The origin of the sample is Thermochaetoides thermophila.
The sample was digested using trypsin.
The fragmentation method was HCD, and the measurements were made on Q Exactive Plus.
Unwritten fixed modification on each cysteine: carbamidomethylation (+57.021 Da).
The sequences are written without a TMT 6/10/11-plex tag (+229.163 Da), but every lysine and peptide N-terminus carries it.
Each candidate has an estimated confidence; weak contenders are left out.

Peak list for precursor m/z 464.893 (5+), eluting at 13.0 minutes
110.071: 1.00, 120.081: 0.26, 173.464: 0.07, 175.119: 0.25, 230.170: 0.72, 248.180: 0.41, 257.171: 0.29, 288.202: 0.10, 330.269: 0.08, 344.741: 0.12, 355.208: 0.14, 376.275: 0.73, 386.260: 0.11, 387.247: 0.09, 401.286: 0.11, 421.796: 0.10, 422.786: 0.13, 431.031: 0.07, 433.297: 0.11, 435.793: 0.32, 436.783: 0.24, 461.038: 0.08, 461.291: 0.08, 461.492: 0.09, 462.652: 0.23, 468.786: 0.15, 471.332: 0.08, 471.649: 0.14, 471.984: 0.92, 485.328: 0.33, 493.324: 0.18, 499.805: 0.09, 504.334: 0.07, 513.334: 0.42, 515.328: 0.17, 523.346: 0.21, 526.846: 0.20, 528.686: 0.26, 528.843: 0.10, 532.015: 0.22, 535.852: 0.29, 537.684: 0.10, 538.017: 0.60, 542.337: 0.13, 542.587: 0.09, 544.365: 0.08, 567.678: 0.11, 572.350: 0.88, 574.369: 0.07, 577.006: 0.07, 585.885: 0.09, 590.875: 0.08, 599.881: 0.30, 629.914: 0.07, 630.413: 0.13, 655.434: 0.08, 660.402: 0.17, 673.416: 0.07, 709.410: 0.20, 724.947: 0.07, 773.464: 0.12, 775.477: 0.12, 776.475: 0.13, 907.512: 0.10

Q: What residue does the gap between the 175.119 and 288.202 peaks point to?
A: The separation is 113.083, consistent with leucine or isoleucine (L/I) at residue mass 113.084.

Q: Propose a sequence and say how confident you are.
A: EKGVLAKPTHGNIIR
Probability correct: 99%
Other contenders: none in contention

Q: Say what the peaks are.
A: y1 175.12, y2 288.20, y3 401.29, y4 515.33, y5 572.35, y6 709.41, y6²⁺ 355.21, y8 907.51, y11²⁺ 724.95, b3²⁺ 387.25, b4²⁺ 436.78, b5²⁺ 493.32, b6²⁺ 528.84, b7³⁺ 471.98, b8³⁺ 504.33, b9³⁺ 538.02, prec-H2O⁵⁺ 461.29, prec-NH3⁵⁺ 461.49, imm(H) 110.07, intact tag 230.17

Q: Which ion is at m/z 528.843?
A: Assignment for m/z 528.843: b6²⁺, i.e. the first 6 residues (EKGVLA), charge 2+.

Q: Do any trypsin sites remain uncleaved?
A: Yes, 1; the enzyme did not cut after K2.

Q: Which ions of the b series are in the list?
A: b3, b4, b5, b6, b7, b8 and b9.

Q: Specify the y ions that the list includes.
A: y1, y2, y3, y4, y5, y6, y8 and y11.